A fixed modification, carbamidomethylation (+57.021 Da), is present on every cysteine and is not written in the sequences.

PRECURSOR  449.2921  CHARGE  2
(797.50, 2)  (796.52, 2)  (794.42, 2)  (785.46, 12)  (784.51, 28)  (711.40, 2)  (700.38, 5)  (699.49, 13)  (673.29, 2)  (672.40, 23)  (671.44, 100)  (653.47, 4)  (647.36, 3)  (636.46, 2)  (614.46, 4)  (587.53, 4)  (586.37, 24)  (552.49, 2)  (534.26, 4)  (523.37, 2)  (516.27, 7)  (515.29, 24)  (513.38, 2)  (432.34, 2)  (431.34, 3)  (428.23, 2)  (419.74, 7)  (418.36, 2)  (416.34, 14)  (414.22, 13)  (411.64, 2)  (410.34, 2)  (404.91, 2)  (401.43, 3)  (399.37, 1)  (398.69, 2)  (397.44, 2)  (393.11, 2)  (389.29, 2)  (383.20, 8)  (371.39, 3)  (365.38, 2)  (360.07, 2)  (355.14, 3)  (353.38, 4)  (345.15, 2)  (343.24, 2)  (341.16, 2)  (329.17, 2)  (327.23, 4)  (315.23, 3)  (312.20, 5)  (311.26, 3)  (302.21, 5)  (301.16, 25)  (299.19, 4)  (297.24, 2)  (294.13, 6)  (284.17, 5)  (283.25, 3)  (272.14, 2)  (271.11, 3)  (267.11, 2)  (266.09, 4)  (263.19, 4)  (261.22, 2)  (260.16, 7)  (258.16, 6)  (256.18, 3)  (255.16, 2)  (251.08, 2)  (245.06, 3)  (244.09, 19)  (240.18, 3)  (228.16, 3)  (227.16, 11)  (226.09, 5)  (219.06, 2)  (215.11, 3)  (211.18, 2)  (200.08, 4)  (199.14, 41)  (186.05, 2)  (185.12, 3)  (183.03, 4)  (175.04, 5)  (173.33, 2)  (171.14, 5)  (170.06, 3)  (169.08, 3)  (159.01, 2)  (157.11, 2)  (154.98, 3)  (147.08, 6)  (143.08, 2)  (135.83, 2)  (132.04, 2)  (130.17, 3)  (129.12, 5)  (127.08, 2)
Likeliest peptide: LLGVTLGPK, probability 0.99
Modified residues: none | Mass error: +0.2 ppm | Bonds covered: 8 of 8 | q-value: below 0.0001 | Observed mass: 896.570 Da
Annotated peaks:
129.12 y1-H2O
147.08 y1
199.14 a2
226.09 y2-H2O
227.16 b2
244.09 y2
256.18 a3
266.09 b3-H2O
301.16 y3
383.20 b4
414.22 y4
515.29 y5
516.27 y5 iso1
614.46 y6
636.46 b7-H2O
653.47 y7-H2O
671.44 y7
672.40 y7 iso1
784.51 y8
785.46 y8 iso1

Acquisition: The sample was prepared from Arabidopsis thaliana. The sample: treatment: CLE45 peptide; material: roots; dose: 20 nM; time: 3 h treatment; extract: anti-GFP immunoprecipitate, gel lane 15-250 kDa. Proteolytic enzyme: trypsin. Run on Orbitrap Fusion. Fragment masses are of low resolution, good to about 0.5 m/z.